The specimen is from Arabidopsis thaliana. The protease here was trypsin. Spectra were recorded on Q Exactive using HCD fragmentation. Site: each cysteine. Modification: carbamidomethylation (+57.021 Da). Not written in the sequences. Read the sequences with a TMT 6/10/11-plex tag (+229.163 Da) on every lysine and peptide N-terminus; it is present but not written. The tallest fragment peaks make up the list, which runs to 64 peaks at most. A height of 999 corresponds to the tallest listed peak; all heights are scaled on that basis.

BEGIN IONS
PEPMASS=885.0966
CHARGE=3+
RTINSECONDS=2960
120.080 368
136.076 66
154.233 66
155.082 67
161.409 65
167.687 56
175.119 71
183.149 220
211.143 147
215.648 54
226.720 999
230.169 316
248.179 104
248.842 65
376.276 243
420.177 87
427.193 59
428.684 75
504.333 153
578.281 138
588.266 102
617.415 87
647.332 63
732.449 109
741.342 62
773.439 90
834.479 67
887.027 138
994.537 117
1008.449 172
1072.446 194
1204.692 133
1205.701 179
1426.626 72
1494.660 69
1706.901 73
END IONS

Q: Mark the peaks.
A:
F immonium	120.08
Y immonium	136.08
intact tag	230.17
y1+	376.28
y2+	504.33
b3+	578.28
int PIFDD	588.27
y3+	617.42
y4+	732.45
b4+	741.34
y6+	994.54
b7-CH4SO+	1008.45
b7+	1072.45
y8+	1204.69
y8+ isotope	1205.70

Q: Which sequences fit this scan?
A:
  M(ox)SNYDTDVFMPIFDDIQK, 0.99

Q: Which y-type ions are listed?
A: y1, y2, y3, y4, y6 and y8.

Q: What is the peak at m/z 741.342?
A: Ion: b4+. m/z: 741.342. Corresponds to the first 4 residues (MSNY), charge 1+.